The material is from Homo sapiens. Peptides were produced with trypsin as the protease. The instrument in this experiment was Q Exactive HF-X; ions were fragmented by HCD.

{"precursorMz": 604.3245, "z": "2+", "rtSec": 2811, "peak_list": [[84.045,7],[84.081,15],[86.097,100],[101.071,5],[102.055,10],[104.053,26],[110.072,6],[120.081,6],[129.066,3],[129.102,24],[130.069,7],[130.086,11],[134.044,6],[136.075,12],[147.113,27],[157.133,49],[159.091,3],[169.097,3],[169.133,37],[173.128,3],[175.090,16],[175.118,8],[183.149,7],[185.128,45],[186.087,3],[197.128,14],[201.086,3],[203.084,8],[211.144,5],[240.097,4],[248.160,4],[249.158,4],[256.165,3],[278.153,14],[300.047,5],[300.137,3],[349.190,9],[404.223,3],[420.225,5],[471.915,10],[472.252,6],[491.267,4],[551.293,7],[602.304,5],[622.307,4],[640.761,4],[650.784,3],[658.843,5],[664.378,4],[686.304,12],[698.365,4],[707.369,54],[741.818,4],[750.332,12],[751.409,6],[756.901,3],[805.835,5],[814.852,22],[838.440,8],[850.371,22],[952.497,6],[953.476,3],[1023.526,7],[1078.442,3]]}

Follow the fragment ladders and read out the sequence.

Converting the precursor at m/z 604.3245 (2+) to neutral mass gives 1206.634 Da.

y series from the C-terminal end, starting value H2O + H+ (19.018):
y1 175.118: +156.100 = R
y3 404.223: +229.105 = a gap (could be Q + T, in either order)
y4 551.293: +147.070 = F
y5 664.378: +113.085 = L/I
y6 751.409: +87.031 = S
y7 838.440: +87.031 = S
y8 952.497: +114.057 = N
y9 1023.526: +71.029 = A
Whole peptide (MH+) minus the last y ion: 184.12 = a gap (could be A + L/I, in either order)

Series: b; read from: N-terminus; start: a proton (1.007):
b2 185.128: +184.121 = a gap (could be A + L/I, in either order)
b3 256.165: +71.037 = A

Partial sequence: (184.121 Da)ANSSLF(229.105 Da)R. L stands for leucine or isoleucine, which have the same mass.

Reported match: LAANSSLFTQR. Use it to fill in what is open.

184.121: LA, 184.121 by calculation
229.105: TQ, 229.106 by calculation
The peptide's calculated mass is 1206.636 Da.

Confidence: high
Annotation: y1 175.118, y3 404.223, y4 551.293, y5 664.378, y6 751.409, y7 838.440, y8 952.497, y9 1023.526, b2 185.128, b3 256.165, a2 157.133, immonium Q-NH3 84.045, immonium L/I 86.097, immonium Q 101.071, immonium F 120.081
Likely co-fragmented peptide: LAEQAERYDDMAAAMK, charge 3, m/z 604.95; its peaks: y1 147.113, y2 278.153, y3 349.190, y4 420.225, y5 491.267, y6 622.307